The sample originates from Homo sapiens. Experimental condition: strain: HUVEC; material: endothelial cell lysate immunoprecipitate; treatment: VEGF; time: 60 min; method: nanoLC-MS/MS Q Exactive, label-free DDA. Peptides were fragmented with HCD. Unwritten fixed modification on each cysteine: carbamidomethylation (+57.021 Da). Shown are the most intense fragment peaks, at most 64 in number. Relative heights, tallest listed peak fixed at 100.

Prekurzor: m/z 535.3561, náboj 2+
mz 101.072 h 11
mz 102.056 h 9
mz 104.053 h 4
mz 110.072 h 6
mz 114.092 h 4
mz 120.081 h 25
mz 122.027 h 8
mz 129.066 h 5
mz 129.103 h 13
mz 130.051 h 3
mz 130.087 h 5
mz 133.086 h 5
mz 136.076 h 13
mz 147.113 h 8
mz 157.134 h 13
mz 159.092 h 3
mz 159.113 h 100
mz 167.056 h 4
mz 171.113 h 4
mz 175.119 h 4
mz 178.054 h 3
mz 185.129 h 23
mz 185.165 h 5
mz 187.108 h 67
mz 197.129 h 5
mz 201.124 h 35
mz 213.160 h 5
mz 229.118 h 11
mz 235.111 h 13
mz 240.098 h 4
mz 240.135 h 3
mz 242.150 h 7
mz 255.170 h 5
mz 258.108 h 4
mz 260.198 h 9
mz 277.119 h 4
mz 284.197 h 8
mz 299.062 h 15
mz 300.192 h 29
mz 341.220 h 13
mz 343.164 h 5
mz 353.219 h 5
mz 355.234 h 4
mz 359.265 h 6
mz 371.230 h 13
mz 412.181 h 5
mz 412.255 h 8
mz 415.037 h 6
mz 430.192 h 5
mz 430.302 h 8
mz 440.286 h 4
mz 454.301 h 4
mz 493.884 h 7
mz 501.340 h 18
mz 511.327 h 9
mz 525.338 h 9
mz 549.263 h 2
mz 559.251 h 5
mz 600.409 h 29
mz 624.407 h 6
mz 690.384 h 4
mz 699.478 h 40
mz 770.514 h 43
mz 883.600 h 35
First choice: SVLAVVAAVLK - almost certain
PTMs: none; Monoisotopic mass: 1068.6907 Da; Mass error: +6.5 ppm; Matched intensity: 64%; Backbone bonds with an ion: 9 of 10; Source protein: Unconventional myosin-Ib (MYO1B, O43795); Neutral mass: 1068.698 Da; Residues the ladder does not order: S1-V2
Fragment assignments: [(129.103, "y1-H2O"), (130.087, "y1-NH3"), (147.113, "y1"), (157.134, "internal LA-CO"), (159.113, "a2"), (171.113, "internal AV"), (185.129, "internal LA"), (185.165, "internal VL-CO"), (187.108, "b2"), (213.160, "internal VL"), (242.150, "internal VAA"), (260.198, "y2"), (284.197, "internal VLA"), (300.192, "b3"), (341.220, "internal AVVA"), (353.219, "b4-H2O"), (355.234, "internal AAVL"), (359.265, "y3"), (371.230, "b4"), (430.302, "y4"), (501.340, "y5"), (600.409, "y6"), (699.478, "y7"), (770.514, "y8"), (883.600, "y9")]